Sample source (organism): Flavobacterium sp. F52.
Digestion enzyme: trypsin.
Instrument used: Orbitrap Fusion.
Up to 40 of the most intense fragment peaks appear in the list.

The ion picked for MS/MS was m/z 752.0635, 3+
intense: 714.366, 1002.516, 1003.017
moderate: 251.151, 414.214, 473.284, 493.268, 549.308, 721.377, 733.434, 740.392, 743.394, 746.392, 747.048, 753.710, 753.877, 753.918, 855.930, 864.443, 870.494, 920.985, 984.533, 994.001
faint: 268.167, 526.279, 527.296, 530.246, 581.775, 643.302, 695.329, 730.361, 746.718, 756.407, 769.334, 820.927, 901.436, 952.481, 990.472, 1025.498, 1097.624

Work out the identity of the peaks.
473.28 -> y4 | 733.43 -> y6 +FL | 870.49 -> y7 +H | 984.53 -> y8 +N | 1097.62 -> y9 +L | 549.31 -> y9++ | 756.41 -> y13++ | 820.93 -> y14++ +E | 864.44 -> y15++ +S | 920.99 -> y16++ +I | 1002.52 -> y17++ +Y | 714.37 -> y18+++ +H | 251.15 -> b2 +IH | 414.21 -> b3 +Y | 527.30 -> b4 +I | 855.93 -> y15-NH3++ | 994.00 -> y17-NH3++ | 746.39 -> prec-NH3+++ | 1003.02 -> y17++ 13C

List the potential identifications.
IHYISENNSVLNHFLGQIR
Confidence: 99%
Runners-up: none